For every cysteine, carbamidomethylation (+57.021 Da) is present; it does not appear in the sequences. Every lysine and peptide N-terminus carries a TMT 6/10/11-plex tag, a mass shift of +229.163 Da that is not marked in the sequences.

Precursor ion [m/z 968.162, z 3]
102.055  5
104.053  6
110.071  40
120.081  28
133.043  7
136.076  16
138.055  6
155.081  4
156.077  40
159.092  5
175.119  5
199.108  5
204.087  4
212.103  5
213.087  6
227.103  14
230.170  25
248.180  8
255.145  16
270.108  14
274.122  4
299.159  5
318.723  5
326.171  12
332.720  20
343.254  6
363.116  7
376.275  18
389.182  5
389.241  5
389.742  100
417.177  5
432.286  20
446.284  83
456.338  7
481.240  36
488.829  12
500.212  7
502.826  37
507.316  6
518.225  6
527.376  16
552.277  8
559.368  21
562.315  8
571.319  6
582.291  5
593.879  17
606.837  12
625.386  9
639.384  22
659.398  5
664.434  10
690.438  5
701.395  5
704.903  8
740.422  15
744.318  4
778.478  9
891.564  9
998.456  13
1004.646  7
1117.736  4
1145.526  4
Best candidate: ILAHNLILCMAMFFPGDFTPEVH
Certainty: 0.99
Modified residues: only the fixed ones; Calculated monoisotopic mass: 2901.4583 Da; Matched intensity: 76%; Protein: Hemoglobin subunit alpha-B (LOC109201896, A0A669CYL7); Organism: Oreochromis niloticus; Cleavage: one end was not made by the enzyme
Peak assignments: [(156.08, "y1"), (255.15, "y2"), (481.24, "y4"), (582.29, "y5"), (998.46, "y9"), (1145.53, "y10"), (343.25, "b1"), (456.34, "b2"), (527.38, "b3"), (664.43, "b4"), (332.72, "b4^2"), (778.48, "b5"), (389.74, "b5^2"), (891.56, "b6"), (446.28, "b6^2"), (1004.65, "b7"), (502.83, "b7^2"), (1117.74, "b8"), (559.37, "b8^2"), (639.38, "b9^2"), (704.90, "b10^2"), (740.42, "b11^2"), (155.08, "int PG"), (199.11, "int TP"), (227.10, "int PE"), (270.11, "int PGD"), (274.12, "int LC"), (326.17, "int PEV"), (363.12, "int CMA"), (417.18, "int FPGD"), (518.23, "int PGDFT"), (102.06, "E immonium"), (104.05, "M immonium"), (110.07, "H immonium"), (120.08, "F immonium"), (133.04, "C(cam) immonium"), (230.17, "intact tag")]

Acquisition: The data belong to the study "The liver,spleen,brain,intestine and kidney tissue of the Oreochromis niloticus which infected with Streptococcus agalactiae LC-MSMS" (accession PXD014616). Sample origin: Oreochromis niloticus niloticus. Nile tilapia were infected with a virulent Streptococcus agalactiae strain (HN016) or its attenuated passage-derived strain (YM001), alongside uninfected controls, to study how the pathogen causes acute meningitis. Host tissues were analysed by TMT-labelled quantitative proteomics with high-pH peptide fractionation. Recorded for this sample: fraction: 10. Enzymatic digestion was performed using trypsin. Instrument: Q Exactive; fragmentation: HCD.